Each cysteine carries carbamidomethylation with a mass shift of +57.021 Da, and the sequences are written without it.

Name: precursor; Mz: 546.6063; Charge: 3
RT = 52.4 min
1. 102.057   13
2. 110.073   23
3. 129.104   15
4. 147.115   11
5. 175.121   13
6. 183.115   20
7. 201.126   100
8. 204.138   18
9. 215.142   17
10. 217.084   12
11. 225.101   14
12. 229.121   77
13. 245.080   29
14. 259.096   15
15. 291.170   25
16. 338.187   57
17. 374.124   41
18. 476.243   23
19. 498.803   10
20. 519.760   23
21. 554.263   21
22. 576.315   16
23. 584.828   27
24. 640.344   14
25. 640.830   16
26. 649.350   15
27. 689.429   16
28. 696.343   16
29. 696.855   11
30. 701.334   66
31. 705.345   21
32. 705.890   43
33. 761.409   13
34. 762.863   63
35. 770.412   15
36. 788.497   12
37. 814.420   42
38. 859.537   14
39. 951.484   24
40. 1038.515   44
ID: IDEEISHIFSEYR - 0.99
PTMs: none
Calculated mass: 1636.7733 Da
Cleavages seen: 10 of 12
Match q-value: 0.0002
Measured neutral mass: 1636.797 Da
What each peak is:
E immonium 102.057
H immonium 110.073
y1 175.121
a2 201.126
internal SE 217.084
internal SH 225.101
b2 229.121
internal DE 245.080
internal EE 259.096
y2 338.187
internal DEE 374.124
y7(2+) 476.243
y8(2+) 519.760
y4 554.263
y10(2+) 640.830
y11-H2O(2+) 696.343
y5 701.334
y11(2+) 705.345
y12(2+) 762.863
y6 814.420
y7 951.484
y8 1038.515

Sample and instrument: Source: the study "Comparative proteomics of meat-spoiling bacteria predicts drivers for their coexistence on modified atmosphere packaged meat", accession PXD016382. Sample details: material: bacterial cells; medium: meat simulation medium; time: exponential growth phase. Protein cleavage by trypsin. These are HCD spectra acquired on Q Exactive HF-X.